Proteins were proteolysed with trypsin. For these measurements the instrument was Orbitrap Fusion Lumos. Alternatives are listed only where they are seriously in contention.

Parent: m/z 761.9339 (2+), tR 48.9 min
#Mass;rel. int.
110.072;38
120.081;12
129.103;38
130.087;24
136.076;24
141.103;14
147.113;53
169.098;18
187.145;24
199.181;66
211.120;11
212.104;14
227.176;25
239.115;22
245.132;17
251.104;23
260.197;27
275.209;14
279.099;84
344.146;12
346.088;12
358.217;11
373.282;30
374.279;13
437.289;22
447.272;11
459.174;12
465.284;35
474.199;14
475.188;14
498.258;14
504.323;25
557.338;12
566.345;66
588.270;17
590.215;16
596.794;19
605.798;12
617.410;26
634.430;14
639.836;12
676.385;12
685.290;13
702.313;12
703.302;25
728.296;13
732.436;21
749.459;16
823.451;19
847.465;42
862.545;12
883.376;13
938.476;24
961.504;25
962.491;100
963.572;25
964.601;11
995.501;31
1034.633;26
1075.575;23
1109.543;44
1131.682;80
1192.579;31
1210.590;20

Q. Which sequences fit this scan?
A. YDLPATIDFIVKK (99%)

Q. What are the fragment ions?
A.
- y(1)+ +K, 147.11
- y(2)+ +K, 275.21
- y(3)+ +V, 374.28
- y(5)+ +FI, 634.43
- y(6)+ +D, 749.46
- y(7)+ +I, 862.55
- y(9)+ +AT, 1034.63
- y(10)+ +P, 1131.68
- y(10)++, 566.35
- b(2)+ +YD, 279.10
- y(1)-H2O+, 129.10
- y(1)-NH3+, 130.09
- y(5)-NH3+, 617.41
- y(6)-NH3+, 732.44
- y(10)-H2O++, 557.34
- a(2)+, 251.10
- internal PATID, 498.26
- imm(F), 120.08
- imm(Y), 136.08

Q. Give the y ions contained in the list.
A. y1, y2, y3, y5, y6, y7, y9 and y10.